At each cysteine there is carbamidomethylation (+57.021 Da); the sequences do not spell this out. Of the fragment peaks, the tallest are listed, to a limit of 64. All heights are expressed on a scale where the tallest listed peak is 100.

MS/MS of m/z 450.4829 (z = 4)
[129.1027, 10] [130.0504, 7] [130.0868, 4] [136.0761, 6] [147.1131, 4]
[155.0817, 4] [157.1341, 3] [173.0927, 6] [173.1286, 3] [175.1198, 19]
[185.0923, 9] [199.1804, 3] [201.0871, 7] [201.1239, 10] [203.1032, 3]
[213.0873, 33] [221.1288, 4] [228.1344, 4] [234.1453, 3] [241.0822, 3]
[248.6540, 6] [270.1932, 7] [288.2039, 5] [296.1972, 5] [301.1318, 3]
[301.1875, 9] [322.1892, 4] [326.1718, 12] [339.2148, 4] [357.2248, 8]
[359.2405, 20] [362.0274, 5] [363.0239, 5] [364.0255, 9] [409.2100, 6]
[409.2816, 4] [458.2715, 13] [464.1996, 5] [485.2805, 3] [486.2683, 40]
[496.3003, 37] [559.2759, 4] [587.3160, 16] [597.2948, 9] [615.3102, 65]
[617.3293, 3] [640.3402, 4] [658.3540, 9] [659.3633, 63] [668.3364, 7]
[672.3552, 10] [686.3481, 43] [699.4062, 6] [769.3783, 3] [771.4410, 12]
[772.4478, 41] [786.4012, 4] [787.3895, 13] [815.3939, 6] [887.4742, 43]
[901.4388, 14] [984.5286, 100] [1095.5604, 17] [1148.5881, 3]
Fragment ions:
ion	m/z
y1	175.1198
y2	288.2039
y3	359.2405
y4	496.3003
y4++	248.6540
y5	659.3633
y6	772.4478
y7	887.4742
y8	984.5286
b2	270.1932
b3	357.2248
b4	486.2683
b5	615.3102
b6	686.3481
b7	815.3939
y9-H2O	1095.5604
b3-H2O	339.2148
b5-H2O	597.2948
b6-H2O	668.3364
a4	458.2715
a5	587.3160
a6	658.3540
a7	787.3895
int EA-CO	173.0927
int LS-CO	173.1286
int PD-CO	185.0923
int EA	201.0871
int LS	201.1239
int PD	213.0873
int YH	301.1318
int HAI	322.1892
int PDI	326.1718
Y immonium	136.0761
Rank 1: RLSEEAEPDIYHAIR
Confidence: 99%
Calculated monoisotopic mass: 1797.9010 Da
Precursor mass error: +0.9 ppm
Bonds covered: 13 of 14
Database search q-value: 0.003
Protein match: Phosphoenolpyruvate carboxykinase (ATP) (pckA, A0A7H8UF46)
Organism: Enterobacter cloacae
Termini: one end was not made by the enzyme

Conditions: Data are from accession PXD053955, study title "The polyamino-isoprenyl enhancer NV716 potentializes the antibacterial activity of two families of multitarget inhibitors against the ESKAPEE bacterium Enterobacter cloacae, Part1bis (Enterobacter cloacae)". This sample is of Enterobacter cloacae origin. Sample conditions: strain: ATCC 23355; material: cell lysate; extract: streptavidin enrichment of click-labelled proteins. Digested with trypsin. The peptides were measured on Q Exactive Plus. Multiply charged fragments may be listed at their singly charged m/z, since the data were charge-deconvoluted.